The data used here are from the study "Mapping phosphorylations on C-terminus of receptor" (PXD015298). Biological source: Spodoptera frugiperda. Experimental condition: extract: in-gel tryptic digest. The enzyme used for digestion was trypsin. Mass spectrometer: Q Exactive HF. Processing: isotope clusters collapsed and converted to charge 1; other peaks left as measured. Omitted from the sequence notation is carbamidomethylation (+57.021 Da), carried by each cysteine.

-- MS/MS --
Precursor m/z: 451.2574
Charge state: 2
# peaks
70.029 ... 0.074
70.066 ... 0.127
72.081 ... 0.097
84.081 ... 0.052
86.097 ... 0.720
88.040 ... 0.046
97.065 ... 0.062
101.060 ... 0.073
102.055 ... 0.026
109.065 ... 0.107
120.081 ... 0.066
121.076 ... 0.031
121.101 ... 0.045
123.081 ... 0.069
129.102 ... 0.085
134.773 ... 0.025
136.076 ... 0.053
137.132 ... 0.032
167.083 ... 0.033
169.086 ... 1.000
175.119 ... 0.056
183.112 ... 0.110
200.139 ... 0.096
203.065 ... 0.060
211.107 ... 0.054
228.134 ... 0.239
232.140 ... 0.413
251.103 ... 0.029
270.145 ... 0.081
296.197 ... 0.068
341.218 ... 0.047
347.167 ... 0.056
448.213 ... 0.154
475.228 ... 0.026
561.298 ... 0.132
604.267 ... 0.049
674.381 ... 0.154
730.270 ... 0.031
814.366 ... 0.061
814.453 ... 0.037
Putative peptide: LNLLTDGR [99%]
Modified residues: none | Elemental formula: C38H68N12O13 | Calculated monoisotopic mass: 900.5029 Da | Mass error: -2.9 ppm | Intensity explained: 45% | Cleavages seen: 6 of 7 | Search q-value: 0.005 | Observed mass: 900.500 Da | Order not shown by the fragments: L1-N2
Fragment assignments:
ion	m/z
imm. L/I	86.097
y2	232.140
b2	228.134
y4	448.213
y6	674.381
y5	561.298
a2	200.139
y1	175.119
y3	347.167
b2-NH3	211.107
b3	341.218
imm. D	88.040